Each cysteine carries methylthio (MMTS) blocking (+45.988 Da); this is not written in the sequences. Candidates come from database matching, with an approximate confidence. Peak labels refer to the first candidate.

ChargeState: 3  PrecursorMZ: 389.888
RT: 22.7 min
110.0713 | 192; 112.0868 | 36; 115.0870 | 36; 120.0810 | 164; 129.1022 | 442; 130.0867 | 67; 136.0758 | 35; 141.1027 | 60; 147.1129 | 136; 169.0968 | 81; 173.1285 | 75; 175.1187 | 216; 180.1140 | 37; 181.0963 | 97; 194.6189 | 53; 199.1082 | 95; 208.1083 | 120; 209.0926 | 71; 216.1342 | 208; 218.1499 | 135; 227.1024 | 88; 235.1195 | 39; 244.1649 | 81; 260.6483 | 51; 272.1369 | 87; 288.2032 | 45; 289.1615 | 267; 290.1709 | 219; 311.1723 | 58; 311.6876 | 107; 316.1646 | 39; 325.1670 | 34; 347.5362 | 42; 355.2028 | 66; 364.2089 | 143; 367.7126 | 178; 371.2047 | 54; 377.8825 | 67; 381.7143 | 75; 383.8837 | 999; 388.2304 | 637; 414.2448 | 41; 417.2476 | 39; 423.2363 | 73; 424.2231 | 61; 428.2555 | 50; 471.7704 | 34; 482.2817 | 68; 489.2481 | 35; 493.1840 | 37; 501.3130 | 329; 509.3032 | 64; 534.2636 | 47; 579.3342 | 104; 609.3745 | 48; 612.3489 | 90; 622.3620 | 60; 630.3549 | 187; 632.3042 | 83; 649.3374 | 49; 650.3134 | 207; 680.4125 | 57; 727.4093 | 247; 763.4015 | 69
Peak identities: 175.12 y1, 289.16 y2, 388.23 y3, 194.62 y3^2, 501.31 y4, 630.35 y5, 727.41 y6, 364.21 y6^2, 428.26 y7^2, 471.77 y8^2, 272.14 y2-NH3, 371.20 y3-NH3, 612.35 y5-H2O, 355.20 y6-H2O^2, 208.11 b2-H2O, 209.09 b2-NH3, 423.24 b4-H2O, 424.22 b4-NH3, 260.65 b5-H2O^2, 650.31 b6-NH3, 325.17 b6-H2O^2, 763.40 b7-NH3, 381.71 b7-H2O^2, 383.88 p-H2O^3, 199.11 int. PE-CO, 216.13 int. SK, 227.10 int. PE, 112.09 imm(R-NH3)
Possible sequences:
* QPSKPEIVNR | 0.99
Elemental formula: C50H86N16O16
Intensity explained: 60%
Cleavages seen: 8 of 9
Species: Rattus norvegicus

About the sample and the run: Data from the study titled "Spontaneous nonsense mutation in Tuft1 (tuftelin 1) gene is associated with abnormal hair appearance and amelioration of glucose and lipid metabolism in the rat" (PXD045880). Sample source (organism): Rattus norvegicus. The study asks how a spontaneous nonsense mutation in the Tuft1 gene, found in the BXH6 recombinant inbred rat strain, affects glucose and lipid metabolism. Liver proteomes of four wild-type and four Tuft1 mutant BXH6 rats were compared by label-free DDA proteomics. Sample conditions: strain: BXH6 recombinant inbred; material: liver; genotype: wild type. Protease: trypsin. Instrument used: Orbitrap Exploris 480. Fragmentation used: HCD.